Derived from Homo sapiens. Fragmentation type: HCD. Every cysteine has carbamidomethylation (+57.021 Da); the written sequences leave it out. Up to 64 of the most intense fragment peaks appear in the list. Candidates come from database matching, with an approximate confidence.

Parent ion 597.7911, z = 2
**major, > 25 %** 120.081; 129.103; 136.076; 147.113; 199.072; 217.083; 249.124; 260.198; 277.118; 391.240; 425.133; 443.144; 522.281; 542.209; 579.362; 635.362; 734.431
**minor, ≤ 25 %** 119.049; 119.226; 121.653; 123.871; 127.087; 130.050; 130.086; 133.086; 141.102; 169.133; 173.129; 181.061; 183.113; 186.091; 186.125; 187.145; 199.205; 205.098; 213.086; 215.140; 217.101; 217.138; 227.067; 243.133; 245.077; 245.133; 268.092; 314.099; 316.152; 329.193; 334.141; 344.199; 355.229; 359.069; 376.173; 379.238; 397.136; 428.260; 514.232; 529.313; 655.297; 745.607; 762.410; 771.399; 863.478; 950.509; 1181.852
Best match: EDSEVLMMIK
Certainty: 0.99
Formula: C50H87N11O18S2; Theoretical neutral mass: 1193.5672 Da; Precursor mass error: +0.4 ppm; Share of listed intensity explained: 56%; Backbone bonds with an ion: 8 of 9; Species: Homo sapiens; Precursor neutral mass: 1193.568 Da; Residues whose order the peaks leave open: E1-D2
Annotation: y1-H2O+ (129.103); y1-NH3+ (130.086); y1+ (147.113); a2+ (217.083); internal LM-CO (217.138); b2-H2O+ (227.067); b2+ (245.077); internal LM (245.133); y2+ (260.198); b3-H2O+ (314.099); internal SEV (316.152); internal VLM (344.199); internal LMM (376.173); y3+ (391.240); b4-H2O+ (443.144); y4+ (522.281); b5-H2O+ (542.209); y5+ (635.362); b6-H2O+ (655.297); y6+ (734.431); y7+ (863.478); y8+ (950.509)